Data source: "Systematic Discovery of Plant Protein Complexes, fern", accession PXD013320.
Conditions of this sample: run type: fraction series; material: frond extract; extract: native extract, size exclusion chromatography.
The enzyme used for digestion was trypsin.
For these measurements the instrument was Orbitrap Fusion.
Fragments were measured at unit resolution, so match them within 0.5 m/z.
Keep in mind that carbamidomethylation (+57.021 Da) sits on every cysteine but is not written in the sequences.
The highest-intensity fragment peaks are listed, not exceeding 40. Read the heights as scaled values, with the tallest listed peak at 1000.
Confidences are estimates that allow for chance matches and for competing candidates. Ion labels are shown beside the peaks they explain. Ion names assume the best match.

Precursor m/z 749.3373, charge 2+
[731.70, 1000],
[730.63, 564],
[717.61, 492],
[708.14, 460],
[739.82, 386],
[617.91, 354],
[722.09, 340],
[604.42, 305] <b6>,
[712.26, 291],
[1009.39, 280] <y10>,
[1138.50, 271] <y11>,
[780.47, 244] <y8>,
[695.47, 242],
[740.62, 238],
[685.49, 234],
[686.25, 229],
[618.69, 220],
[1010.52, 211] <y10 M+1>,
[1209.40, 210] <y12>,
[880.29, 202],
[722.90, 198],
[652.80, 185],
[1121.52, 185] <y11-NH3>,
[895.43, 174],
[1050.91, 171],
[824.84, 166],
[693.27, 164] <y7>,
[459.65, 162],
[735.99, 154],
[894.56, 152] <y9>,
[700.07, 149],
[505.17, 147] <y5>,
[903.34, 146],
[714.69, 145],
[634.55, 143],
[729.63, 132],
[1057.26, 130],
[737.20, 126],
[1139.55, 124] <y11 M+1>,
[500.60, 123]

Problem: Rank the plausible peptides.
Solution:
* SSNAEDNSSTSALSK: very strong